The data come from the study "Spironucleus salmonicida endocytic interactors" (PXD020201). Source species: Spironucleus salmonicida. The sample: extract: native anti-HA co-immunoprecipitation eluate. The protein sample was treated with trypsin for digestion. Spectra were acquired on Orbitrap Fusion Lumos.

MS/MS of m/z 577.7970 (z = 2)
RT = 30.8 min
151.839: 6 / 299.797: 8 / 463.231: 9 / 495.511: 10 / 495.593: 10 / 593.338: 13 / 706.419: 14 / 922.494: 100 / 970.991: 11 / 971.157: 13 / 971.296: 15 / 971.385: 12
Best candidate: TMSELFSLAR (confidence 90%)
Formula: C50H83N13O16S
Error: -0.6 ppm
Matched intensity: 57%
Bond coverage: 3 of 9
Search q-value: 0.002
Source protein: Acetyl-CoA synthetase (SS50377_17557, K7R1J6)
Position in protein: 277-286
Observed mass: 1153.579 Da
Stretches of unproven order: T1-M2, S3-E4, F6-R10
Marked peaks:
151.839: 6 ? / 299.797: 8 ? / 463.231: 9 ? / 495.511: 10 ? / 495.593: 10 ? / 593.338: 13 y5 / 706.419: 14 y6 / 922.494: 100 y8 / 970.991: 11 ? / 971.157: 13 ? / 971.296: 15 ? / 971.385: 12 ?